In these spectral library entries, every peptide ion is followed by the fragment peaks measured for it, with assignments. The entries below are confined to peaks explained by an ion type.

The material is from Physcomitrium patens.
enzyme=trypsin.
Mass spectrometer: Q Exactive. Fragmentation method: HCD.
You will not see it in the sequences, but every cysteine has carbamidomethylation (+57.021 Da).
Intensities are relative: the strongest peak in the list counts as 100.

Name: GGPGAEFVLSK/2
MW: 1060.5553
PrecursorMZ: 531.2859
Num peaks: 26
115.051 9 b2
120.081 14 immonium F
127.086 18 internal-GP-CO
129.103 24 y1-H2O
130.086 16 y1-NH3
147.113 29 y1
155.082 19 internal-GP
183.113 7 internal-LS-H2O
185.164 9 internal-VL-CO
201.123 12 internal-LS
212.103 9 b3
213.160 9 internal-VL
216.134 5 y2-H2O
226.119 13 internal-PGA
234.145 37 y2
277.118 5 internal-EF
340.163 7 b5
347.228 19 y3
355.159 12 internal-PGAE
446.298 7 y4
474.263 100 y9^2
593.368 11 y5
601.299 10 internal-PGAEFV
722.407 23 y6
793.446 13 y7
850.468 50 y8
Reliability: secure, 99%

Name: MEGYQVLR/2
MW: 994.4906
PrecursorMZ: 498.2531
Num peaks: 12
102.055 11 immonium E
104.053 68 immonium M
136.076 22 immonium Y
175.119 36 y1
233.095 57 a2
261.091 29 b2
288.202 13 y2
318.111 9 b3
387.271 8 y3
515.333 11 y4
735.417 100 y6
864.459 55 y7
Reliability: secure, 99%

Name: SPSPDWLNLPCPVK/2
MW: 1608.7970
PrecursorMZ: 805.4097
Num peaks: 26
129.102 22 y1-H2O
130.086 14 y1-NH3
147.113 29 y1
157.097 84 a2
159.092 32 immonium W
185.092 80 b2
197.128 16 internal-PV
213.087 33 internal-PD
254.114 17 b3-H2O
272.124 36 b3
282.107 14 internal-SPD-H2O
300.119 19 internal-SPD
343.233 50 y3
351.173 9 b4-H2O
399.167 15 internal-PDW
486.197 11 internal-SPDW
600.319 100 y5
669.845 28 y11^2
713.398 17 y6
827.450 55 y7
940.538 43 y8
1010.496 16 b9
1126.607 34 y9
1241.626 28 y10
1338.685 45 y11
1425.702 33 y12
Reliability: secure, 99%

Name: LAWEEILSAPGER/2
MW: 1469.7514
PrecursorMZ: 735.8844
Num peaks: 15
157.133 16 a2
159.091 95 immonium W
175.119 22 y1
185.128 20 b2
445.170 24 internal-WEE
458.235 33 y4
500.249 16 b4
512.255 12 y5-NH3
529.271 35 y5
598.296 14 y6-H2O
616.306 100 y6
729.392 78 y7
842.469 43 y8
971.512 39 y9
1100.565 31 y10
Reliability: secure, 99%

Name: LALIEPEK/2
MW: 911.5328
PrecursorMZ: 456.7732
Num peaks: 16
129.102 19 y1-H2O
130.087 11 y1-NH3
147.113 31 y1
157.133 87 a2
185.128 74 b2
199.180 26 internal-LI-CO
227.102 18 internal-EP
227.175 11 internal-LI
355.194 17 y3-H2O
364.711 10 y6^2
373.208 100 y3
484.242 29 y4-H2O
502.244 20 y4
615.336 34 y5
728.420 71 y6
799.451 35 y7
Reliability: secure, 99%

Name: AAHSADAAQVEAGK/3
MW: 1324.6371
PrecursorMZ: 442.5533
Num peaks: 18
101.072 64 immonium Q
110.072 73 immonium H
129.103 100 y1-H2O
130.086 34 y1-NH3
147.113 44 y1
186.123 33 y2-H2O
200.102 30 internal-AQ
204.134 82 y2
229.117 41 internal-VE
275.171 68 y3
386.203 45 y4-H2O
404.213 56 y4
503.282 78 y5
553.234 42 b6
606.256 40 b7-H2O
614.313 88 y6-NH3
624.272 98 b7
695.314 47 b8
Reliability: secure, 99%